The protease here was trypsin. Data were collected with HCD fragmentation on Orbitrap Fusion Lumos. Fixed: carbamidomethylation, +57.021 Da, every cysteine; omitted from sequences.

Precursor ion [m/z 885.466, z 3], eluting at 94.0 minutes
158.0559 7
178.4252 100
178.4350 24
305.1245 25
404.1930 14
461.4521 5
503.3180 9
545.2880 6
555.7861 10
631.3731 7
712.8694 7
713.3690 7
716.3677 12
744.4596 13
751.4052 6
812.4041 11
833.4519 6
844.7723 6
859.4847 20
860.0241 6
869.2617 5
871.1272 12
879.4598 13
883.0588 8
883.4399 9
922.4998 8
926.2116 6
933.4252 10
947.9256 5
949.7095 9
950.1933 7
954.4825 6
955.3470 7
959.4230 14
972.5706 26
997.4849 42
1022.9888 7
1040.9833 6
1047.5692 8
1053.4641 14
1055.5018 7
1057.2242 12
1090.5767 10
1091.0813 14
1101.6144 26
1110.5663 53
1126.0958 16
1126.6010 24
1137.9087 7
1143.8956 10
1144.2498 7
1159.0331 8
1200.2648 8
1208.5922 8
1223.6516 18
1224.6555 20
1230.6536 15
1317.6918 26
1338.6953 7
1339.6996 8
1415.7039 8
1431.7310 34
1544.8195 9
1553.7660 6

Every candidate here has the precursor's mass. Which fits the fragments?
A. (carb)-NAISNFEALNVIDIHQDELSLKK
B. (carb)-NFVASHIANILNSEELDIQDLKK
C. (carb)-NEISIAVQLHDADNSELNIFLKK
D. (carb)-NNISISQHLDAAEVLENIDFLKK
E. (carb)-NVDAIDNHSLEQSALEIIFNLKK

Answer: B
b and y ions matched in the spectrum: 1 for A, 24 for B, 1 for C, 2 for D and 1 for E.

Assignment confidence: 0.90
Fragment assignments:
503.3180,y4
631.3731,y5
744.4596,y6
859.4847,y7
972.5706,y8
1101.6144,y9
1230.6536,y10
1317.6918,y11
1431.7310,y12
716.3677,y12²⁺
1544.8195,y13
1090.5767,y19²⁺
1126.0958,y20²⁺
158.0559,b1
305.1245,b2
404.1930,b3
812.4041,b7
883.4399,b8
997.4849,b9
1110.5663,b10
555.7861,b10²⁺
1223.6516,b11
712.8694,b13²⁺
1553.7660,b14
879.4598,p-H2O³⁺
713.3690,b13²⁺+i
1091.0813,y19²⁺+i
1126.6010,y20²⁺+i
1224.6555,b11+i